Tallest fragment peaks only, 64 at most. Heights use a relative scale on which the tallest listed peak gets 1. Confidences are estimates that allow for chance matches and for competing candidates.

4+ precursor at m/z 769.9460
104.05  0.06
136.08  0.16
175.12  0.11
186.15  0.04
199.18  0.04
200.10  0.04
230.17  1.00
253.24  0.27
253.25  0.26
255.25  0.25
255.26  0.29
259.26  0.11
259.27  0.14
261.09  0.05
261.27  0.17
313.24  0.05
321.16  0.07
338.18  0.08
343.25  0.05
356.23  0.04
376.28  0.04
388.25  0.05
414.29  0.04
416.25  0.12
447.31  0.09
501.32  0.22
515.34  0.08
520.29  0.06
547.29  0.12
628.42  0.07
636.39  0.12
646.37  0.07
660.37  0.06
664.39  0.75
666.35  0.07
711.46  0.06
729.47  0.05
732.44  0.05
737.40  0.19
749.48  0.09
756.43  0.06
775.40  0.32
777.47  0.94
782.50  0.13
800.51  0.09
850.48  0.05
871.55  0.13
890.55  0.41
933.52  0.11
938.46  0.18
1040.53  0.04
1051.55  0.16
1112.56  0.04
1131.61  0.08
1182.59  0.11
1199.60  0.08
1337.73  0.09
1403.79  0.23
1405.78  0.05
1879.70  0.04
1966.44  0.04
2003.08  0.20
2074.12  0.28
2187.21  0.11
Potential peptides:
1. [TMT6plex]-IASYLLIAGTSPTRPTLELIAQSLYR: firm
Chemical formula: C138[13C]4H235N34[15N]O40 | Calculated monoisotopic mass: 3075.7535 Da | Error: +0.4 ppm | Explained intensity: 55% | Backbone bonds with an ion: 14 of 25 | Protein: Vitellogenin (MGAL_10B083961, A0A8B6F3S5) | Location: 645-670 | Organism: Mytilus galloprovincialis | Measured neutral mass: 3075.755 Da | Residues the ladder does not order: G9-R14, P15-L19, Q22-L24
Peak labels: Y immonium = 136.08, y1 = 175.12, int AQ = 200.10, whole tag = 230.17, y2-NH3 = 321.16, y2 = 338.18, b1 = 343.25, b2 = 414.29, b3 = 501.32, y4-H2O = 520.29, a4 = 636.39, b4-H2O = 646.37, b4 = 664.39, y5 = 666.35, y6 = 737.40, a5 = 749.48, b5 = 777.47, y7 = 850.48, b6 = 890.55, y12 = 1403.79, y18 = 2003.08, y19 = 2074.12, y20 = 2187.21

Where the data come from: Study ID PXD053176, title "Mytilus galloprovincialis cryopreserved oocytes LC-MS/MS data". Origin (species): Mytilus galloprovincialis. Conditions of this sample: material: oocytes; multiplexed conditions: seawater control, DMSO 1.5 M, ethylene glycol 1.5 M, each cryoprotectant with flash freezing or monitored slow freezing; fraction: 8. The protein sample was treated with trypsin for digestion. Which instrument? LTQ Orbitrap Elite.